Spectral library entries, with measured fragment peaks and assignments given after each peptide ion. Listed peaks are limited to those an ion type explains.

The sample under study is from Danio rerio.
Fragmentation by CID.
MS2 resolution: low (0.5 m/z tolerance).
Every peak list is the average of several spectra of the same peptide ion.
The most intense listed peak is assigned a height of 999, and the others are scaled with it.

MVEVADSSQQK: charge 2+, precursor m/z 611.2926
203.00 / 426 = a2, 231.00 / 238 = b2, 360.20 / 547 = b3, 459.20 / 303 = b4, 490.40 / 284 = y4,
496.20 / 375 = y9 2+, 530.20 / 311 = b5, 545.80 / 386 = y10 2+, 577.40 / 555 = y5, 578.40 / 256 = y5 M+1,
603.20 / 606 = prec-NH3 2+, 645.40 / 277 = b6, 692.40 / 752 = y6, 732.20 / 545 = b7, 763.40 / 999 = y7,
764.40 / 492 = y7 M+1, 862.40 / 208 = y8, 947.40 / 399 = b9, 991.60 / 427 = y9
Reliability: 0.99

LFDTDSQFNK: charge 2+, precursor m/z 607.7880
233.00 / 190 = a2, 261.00 / 305 = y2 or b2, 376.20 / 151 = b3, 408.20 / 164 = y3, 477.20 / 156 = b4,
551.20 / 157 = y9 2+, 592.20 / 228 = b5, 598.80 / 957 = prec-H2O 2+, 623.20 / 257 = y5, 738.40 / 145 = y6,
839.40 / 311 = y7, 954.40 / 999 = y8
Reliability: 0.99

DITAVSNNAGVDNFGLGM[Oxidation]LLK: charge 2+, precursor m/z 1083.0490
472.40 / 145 = a5, 500.20 / 149 = b5, 577.40 / 485 = y5, 683.40 / 197 = b7-H2O, 690.40 / 154 = y6,
747.60 / 534 = y7, 798.40 / 219 = b8-NH3, 815.40 / 246 = b8, 869.40 / 254 = b9-NH3, 870.40 / 182 = b9-NH3 M+1,
886.40 / 349 = b9, 887.60 / 223 = b9 M+1, 894.60 / 313 = y8, 895.60 / 210 = y8 M+1, 969.00 / 210 = y19 2+,
1008.60 / 475 = y9, 1009.60 / 268 = y9 M+1, 1024.60 / 159 = b11-H2O, 1025.60 / 458 = y20 2+, 1042.60 / 341 = b11,
1043.40 / 224 = b11 M+1, 1073.60 / 433 = prec-H2O 2+, 1123.60 / 999 = y10, 1124.60 / 823 = y10 M+1, 1222.60 / 288 = y11,
1279.80 / 959 = y12, 1280.80 / 621 = y12 M+1, 1350.80 / 378 = y13, 1351.80 / 255 = y13 M+1, 1401.60 / 267 = b14-NH3,
1418.60 / 327 = b14, 1571.80 / 209 = b16-NH3, 1665.80 / 272 = y16, 1666.80 / 271 = y16 M+1
Reliability: 0.99

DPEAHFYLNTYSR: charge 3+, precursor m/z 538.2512
262.20 / 108 = y2, 425.40 / 288 = y3, 487.20 / 999 = b8 2+, 494.40 / 393 = y12-H2O 3+ or y12-NH3 3+, 526.60 / 522 = y4,
640.40 / 421 = y5, 641.40 / 201 = y5 M+1, 753.40 / 161 = y6
Reliability: 0.99

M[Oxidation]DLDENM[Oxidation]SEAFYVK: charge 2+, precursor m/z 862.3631
246.20 / 162 = y2, 376.20 / 405 = b3, 409.40 / 309 = y3, 556.40 / 359 = y4, 627.40 / 523 = y5,
628.40 / 231 = y5 M+1, 717.20 / 241 = b6-NH3, 734.40 / 211 = b6, 756.40 / 295 = y6, 757.40 / 163 = y6 M+1,
826.40 / 184 = y7-NH3, 843.60 / 428 = y7, 853.80 / 696 = prec-H2O 2+, 1104.60 / 999 = y9, 1105.60 / 565 = y9 M+1,
1215.60 / 175 = y10-H2O, 1233.60 / 482 = y10, 1315.60 / 374 = b11, 1348.80 / 516 = y11, 1349.80 / 514 = y11 M+1,
1478.60 / 179 = b12, 1479.60 / 202 = b12 M+1, 1577.80 / 262 = b13
Reliability: 0.99

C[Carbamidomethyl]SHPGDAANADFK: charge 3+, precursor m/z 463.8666
294.00 / 741 = y2, 363.00 / 244 = b7 2+, 367.00 / 209 = b3-H2O, 385.20 / 252 = b3, 391.20 / 205 = y3-H2O,
398.60 / 316 = b8 2+, 455.20 / 573 = y9 2+, 457.80 / 999 = prec-H2O 3+, 480.20 / 233 = y4, 491.60 / 272 = b10 2+,
503.60 / 480 = y10 2+, 548.60 / 816 = b11 2+, 594.40 / 334 = y5, 654.20 / 269 = b6, 665.40 / 176 = y6,
725.40 / 396 = b7
Reliability: 0.99